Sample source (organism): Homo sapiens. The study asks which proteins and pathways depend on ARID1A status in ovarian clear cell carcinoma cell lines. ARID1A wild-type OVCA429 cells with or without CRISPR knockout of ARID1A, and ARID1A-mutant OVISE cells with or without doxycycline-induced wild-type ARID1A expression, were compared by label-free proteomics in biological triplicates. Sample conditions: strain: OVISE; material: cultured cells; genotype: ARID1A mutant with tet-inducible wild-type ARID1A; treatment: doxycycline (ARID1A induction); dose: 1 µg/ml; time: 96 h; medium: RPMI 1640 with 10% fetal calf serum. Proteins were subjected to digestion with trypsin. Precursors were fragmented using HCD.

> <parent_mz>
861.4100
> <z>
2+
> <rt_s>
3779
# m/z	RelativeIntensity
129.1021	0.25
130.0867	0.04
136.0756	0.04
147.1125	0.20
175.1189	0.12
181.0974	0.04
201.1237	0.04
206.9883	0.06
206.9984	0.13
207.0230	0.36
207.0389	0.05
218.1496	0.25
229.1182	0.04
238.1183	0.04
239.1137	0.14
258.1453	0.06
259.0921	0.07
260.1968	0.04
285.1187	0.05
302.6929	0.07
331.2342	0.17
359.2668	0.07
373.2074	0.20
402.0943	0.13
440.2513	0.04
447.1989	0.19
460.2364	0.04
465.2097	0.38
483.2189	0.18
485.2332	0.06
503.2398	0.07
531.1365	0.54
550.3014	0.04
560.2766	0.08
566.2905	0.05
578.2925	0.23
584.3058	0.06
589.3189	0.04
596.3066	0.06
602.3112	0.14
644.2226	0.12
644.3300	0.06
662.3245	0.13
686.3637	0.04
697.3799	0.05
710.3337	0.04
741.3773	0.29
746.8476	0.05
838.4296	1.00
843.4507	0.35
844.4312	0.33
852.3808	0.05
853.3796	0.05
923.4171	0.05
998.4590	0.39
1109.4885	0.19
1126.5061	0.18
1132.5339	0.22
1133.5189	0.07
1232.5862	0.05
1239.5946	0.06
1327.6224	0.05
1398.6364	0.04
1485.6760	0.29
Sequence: (ac)-AGGGPTLQC(cam)PPPSSPEK
Probability: 99%
Modified residues: acetylation on the N-terminus and carbamidomethylation on C9
Chemical formula: C73H116N20O26S
Calculated monoisotopic mass: 1720.8090 Da
Share of listed intensity explained: 42%
Bonds covered: 10 of 16
From protein: Membrane-bound acylglycerophosphatidylinositol O-acyltransferase MBOAT7 (MBOAT7, Q96N66)
Protein positions: 272-288
Precursor neutral mass: 1720.805 Da
Residues whose order the peaks leave open: A1-G4, P5-T6, P12-S13, P15-E16
What each peak is: y_8 838.4296 | y_9 998.4590 | b_6-18 465.2097 | y_7 741.3773 | y_1-18 129.1021 | b_7-18 578.2925 | y_1 147.1125 | y_3 373.2074 | y_10-17 1109.4885 | b_6 483.2189 | y_6 644.3300 | b_7 596.3066 | y_11 1239.5946 | y_2-18 258.1453 | b_4 285.1187 | y_4 460.2364 | y_1-17 130.0867 | internal PTLQ 440.2513